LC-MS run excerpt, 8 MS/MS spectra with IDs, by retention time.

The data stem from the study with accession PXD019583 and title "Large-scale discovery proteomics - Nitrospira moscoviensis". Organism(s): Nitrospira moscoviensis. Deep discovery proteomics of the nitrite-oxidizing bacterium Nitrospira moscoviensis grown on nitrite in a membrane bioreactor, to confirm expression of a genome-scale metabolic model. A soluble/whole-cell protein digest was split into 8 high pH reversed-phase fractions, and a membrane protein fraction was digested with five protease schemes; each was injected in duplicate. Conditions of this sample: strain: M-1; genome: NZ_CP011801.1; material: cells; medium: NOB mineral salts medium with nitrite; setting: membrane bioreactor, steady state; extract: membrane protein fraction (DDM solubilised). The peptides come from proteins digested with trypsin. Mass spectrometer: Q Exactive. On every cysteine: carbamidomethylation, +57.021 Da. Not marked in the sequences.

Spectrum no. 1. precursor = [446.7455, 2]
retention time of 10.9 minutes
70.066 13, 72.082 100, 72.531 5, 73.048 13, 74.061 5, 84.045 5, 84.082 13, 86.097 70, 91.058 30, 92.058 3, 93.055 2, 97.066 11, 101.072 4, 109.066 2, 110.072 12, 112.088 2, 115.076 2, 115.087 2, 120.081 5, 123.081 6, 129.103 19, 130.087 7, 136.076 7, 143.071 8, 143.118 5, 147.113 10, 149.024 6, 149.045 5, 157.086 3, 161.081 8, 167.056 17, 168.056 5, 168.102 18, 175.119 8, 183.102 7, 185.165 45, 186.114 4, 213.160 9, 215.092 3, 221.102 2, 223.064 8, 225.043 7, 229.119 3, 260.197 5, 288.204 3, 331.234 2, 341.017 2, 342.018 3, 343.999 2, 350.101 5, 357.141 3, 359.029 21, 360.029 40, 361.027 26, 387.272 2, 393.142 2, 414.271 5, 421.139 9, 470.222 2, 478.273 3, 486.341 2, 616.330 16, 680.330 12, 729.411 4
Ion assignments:
147.11 y1
260.20 y2
331.23 y3
478.27 y4
680.33 y6
213.16 b2
129.10 y1-H2O
130.09 y1-NH3
414.27 y4-CH4SO
616.33 y6-CH4SO
729.41 y7-CH4SO
185.17 a2
350.10 int SDM(ox)
421.14 int SDM(ox)A
72.08 Imm-V
84.08 Imm-K-NH3
86.10 Imm-L/I
What it could be:
- VLSDM(ox)AIK, probability 0.99

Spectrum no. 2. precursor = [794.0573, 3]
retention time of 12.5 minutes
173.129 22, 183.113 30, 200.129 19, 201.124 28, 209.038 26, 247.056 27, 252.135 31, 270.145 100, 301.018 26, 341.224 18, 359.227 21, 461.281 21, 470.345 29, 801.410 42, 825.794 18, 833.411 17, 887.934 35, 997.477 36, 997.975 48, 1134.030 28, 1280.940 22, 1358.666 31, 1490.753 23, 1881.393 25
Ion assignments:
461.28 y4
833.41 y7
1358.67 y13
801.41 y15++
997.48 y19++
1134.03 y22++
201.12 b2
183.11 b2-H2O
270.15 b3-H2O
173.13 a2
997.98 y19++ M+1
What it could be:
- LSSVGYGDSRPAAANTNEEGRTK, probability 0.90

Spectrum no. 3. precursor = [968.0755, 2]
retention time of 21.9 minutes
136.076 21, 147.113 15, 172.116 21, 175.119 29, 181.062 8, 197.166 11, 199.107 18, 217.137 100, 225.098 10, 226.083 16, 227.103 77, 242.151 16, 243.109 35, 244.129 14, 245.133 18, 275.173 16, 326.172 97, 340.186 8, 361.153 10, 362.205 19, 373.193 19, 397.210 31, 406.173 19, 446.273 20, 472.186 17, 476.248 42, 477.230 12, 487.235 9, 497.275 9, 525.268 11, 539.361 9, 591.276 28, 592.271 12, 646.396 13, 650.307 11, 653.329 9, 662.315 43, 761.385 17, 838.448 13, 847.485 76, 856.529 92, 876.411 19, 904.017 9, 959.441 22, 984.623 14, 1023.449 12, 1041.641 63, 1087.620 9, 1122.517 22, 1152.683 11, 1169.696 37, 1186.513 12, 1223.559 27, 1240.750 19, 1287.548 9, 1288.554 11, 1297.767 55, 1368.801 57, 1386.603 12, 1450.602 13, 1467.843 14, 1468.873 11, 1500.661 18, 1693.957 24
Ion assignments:
175.12 y1
446.27 y4
646.40 y6
856.53 y8
984.62 y9
1041.64 y10
1169.70 y11
1240.75 y12
1297.77 y13
1368.80 y14
1467.84 y15
1693.96 y17
847.49 y17++
904.02 y18++
1152.68 y11-NH3
326.17 int PEV
340.19 int LPE
397.21 int PEVA
525.27 int PEVAGA
What it could be:
- KLPEVAGAQGKPLSISALR, probability 0.99
Probably co-isolated: MIQNYTYM(ox)DVADNSGAK [z=2] - y1 147.11, b2 245.13, y3 275.17, y4 362.21, b3 373.19, y5 476.25, b4 487.24, y6 591.28, y7 662.32, y8 761.39, y9 876.41, y10 1023.45, y11 1186.51, y12 1287.55

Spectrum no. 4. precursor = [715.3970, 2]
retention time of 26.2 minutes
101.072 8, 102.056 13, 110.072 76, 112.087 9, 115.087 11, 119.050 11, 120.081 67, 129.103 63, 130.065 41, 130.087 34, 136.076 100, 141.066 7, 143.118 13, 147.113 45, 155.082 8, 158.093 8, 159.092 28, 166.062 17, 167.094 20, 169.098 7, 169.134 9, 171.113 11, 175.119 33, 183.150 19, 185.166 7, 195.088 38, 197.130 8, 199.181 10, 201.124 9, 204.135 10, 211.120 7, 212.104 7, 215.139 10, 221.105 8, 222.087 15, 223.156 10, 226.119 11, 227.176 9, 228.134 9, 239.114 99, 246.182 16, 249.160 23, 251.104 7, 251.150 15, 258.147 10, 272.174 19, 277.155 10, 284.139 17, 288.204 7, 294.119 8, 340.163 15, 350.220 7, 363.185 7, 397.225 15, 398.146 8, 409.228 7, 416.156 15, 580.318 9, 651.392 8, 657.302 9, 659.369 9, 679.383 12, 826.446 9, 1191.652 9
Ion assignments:
147.11 y1
246.18 y2
239.11 b2
340.16 b3
129.10 y1-H2O
130.09 y1-NH3
221.11 b2-H2O
657.30 b6-H2O
211.12 a2
397.23 int PWI
110.07 Imm-H
120.08 Imm-F
159.09 Imm-W
What it could be:
- THTTFSPWIIVK, probability 0.90

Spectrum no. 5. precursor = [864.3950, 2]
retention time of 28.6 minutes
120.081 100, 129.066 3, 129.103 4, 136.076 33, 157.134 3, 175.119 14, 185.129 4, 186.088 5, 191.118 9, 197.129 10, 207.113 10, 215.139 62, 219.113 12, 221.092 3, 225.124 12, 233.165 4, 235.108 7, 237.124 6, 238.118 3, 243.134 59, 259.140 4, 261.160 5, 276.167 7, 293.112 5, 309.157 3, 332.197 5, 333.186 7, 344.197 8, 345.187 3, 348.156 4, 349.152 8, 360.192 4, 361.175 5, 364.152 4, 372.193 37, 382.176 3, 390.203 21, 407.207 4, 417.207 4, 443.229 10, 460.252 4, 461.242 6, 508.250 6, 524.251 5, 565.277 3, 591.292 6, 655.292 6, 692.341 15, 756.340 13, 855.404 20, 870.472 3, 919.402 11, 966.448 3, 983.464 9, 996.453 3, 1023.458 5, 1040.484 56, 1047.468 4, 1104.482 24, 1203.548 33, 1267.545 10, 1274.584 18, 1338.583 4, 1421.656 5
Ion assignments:
175.12 y1
276.17 y2
407.21 y3
508.25 y4
655.29 y5
756.34 y6
919.40 y7
1047.47 y8
1104.48 y9
1267.55 y10
1338.58 y11
243.13 b2
390.20 b3
461.24 b4
259.14 y2-NH3
591.29 y5-CH4SO
692.34 y6-CH4SO
855.40 y7-CH4SO
983.46 y8-CH4SO
1040.48 y9-CH4SO
1203.55 y10-CH4SO
1274.58 y11-CH4SO
1421.66 y12-CH4SO
225.12 b2-H2O
372.19 b3-H2O
443.23 b4-H2O
215.14 a2
186.09 int GQ
191.12 int FA-CO
207.11 int AY-CO
219.11 int FA
221.09 int YG
233.17 int LF-CO
235.11 int AY
261.16 int LF
332.20 int LFA
349.15 int YGQ
382.18 int FAY
120.08 Imm-F
136.08 Imm-Y
What it could be:
- ELFAYGQYTM(ox)TMTR, probability 0.90
- ELFAYGQYTMTM(ox)TR, probability 0.05

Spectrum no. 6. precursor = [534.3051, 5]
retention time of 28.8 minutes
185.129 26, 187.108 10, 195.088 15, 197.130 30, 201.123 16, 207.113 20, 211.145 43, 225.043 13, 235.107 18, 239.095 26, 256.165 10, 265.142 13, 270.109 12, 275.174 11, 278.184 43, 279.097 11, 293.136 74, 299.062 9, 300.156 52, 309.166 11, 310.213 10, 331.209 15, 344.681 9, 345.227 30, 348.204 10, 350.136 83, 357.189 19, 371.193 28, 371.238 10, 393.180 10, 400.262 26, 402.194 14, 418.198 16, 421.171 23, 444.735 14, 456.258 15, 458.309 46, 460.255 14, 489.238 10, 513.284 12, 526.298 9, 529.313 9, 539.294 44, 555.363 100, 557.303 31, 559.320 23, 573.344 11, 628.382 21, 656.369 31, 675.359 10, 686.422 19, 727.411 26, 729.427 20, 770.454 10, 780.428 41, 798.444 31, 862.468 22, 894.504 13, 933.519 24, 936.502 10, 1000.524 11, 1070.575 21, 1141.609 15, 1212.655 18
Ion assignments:
345.23 y3
458.31 y4
555.36 y5
278.18 y5++
195.09 b2
344.68 b6++
402.19 b7++
798.44 b14++
862.47 b16++
1000.52 b18++
310.21 int PLV
What it could be:
- HGVKEHDIEVVRVPGAFEIPLVAR, probability 0.90
Probably co-isolated: RAEVTVAALPVPLHAAHGFGIVEVGR [z=5] - y3 331.21, b3 357.19, b4 456.26, y4 460.26, b5 557.30, y5 559.32, b7 727.41, y7 729.43, y9 933.52, y10 1070.58, y11 1141.61, y12 1212.66

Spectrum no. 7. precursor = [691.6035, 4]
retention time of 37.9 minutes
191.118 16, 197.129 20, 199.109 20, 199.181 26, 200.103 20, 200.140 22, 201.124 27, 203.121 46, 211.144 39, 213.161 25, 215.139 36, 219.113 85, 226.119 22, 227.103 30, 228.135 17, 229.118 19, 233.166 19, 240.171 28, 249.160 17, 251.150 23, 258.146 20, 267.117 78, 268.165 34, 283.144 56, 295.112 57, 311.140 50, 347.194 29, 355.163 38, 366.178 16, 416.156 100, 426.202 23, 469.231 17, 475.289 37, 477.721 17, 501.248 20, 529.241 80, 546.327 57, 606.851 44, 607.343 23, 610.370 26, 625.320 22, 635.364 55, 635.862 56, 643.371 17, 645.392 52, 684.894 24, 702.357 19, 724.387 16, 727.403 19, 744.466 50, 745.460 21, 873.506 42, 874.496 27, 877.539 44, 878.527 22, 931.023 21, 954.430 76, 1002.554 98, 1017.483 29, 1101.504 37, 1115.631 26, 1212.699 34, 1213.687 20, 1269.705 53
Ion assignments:
347.19 y3
475.29 y4
546.33 y5
645.39 y6
744.47 y7
873.51 y8
1002.55 y9
1115.63 y10
1212.70 y11
606.85 y11++
1269.71 y12
635.36 y12++
684.89 y13++
416.16 b3
529.24 b4
954.43 b8
477.72 b8++
1101.50 b9
258.15 y2-H2O
501.25 a4
191.12 int AF-CO
199.11 int PE-CO
200.10 int QA
200.14 int AK
201.12 int EV-CO
211.14 int LP
219.11 int AF
227.10 int PE
229.12 int EV
251.15 int HL
267.12 int YM-CO
268.17 int GPI
283.14 int FY-CO
295.11 int YM
311.14 int FY
355.16 int PEQ
366.18 int DHL
426.20 int PEQA
469.23 int PIEE
635.86 y12++ M+1
What it could be:
- YDHLPEQAFYMVGPIEEVVAKAEK, probability 0.99

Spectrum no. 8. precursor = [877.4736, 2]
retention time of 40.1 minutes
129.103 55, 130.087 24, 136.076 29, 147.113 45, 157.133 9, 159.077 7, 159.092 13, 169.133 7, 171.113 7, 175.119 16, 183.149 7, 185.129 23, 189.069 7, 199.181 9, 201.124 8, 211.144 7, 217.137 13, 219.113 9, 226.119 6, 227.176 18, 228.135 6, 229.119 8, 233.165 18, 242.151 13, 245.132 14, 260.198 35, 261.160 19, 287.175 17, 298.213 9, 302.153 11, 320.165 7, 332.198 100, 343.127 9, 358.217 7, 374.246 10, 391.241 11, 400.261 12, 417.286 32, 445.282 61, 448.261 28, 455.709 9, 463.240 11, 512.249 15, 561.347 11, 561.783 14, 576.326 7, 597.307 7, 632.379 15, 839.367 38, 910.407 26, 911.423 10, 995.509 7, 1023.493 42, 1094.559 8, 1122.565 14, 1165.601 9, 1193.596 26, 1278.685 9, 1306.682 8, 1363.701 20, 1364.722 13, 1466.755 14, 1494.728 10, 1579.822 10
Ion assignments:
147.11 y1
260.20 y2
391.24 y3
448.26 y4
561.35 y5
632.38 y6
159.08 b2
839.37 b7
910.41 b8
455.71 b8++
1023.49 b9
512.25 b9++
1122.57 b10
561.78 b10++
1193.60 b11
597.31 b11++
1306.68 b12
1363.70 b13
1494.73 b14
129.10 y1-H2O
130.09 y1-NH3
1094.56 a10
1165.60 a11
1278.69 a12
1466.76 a14
242.15 int ALG
302.15 int LGM
What it could be:
- SARDFFDALVALGMLK, probability 0.99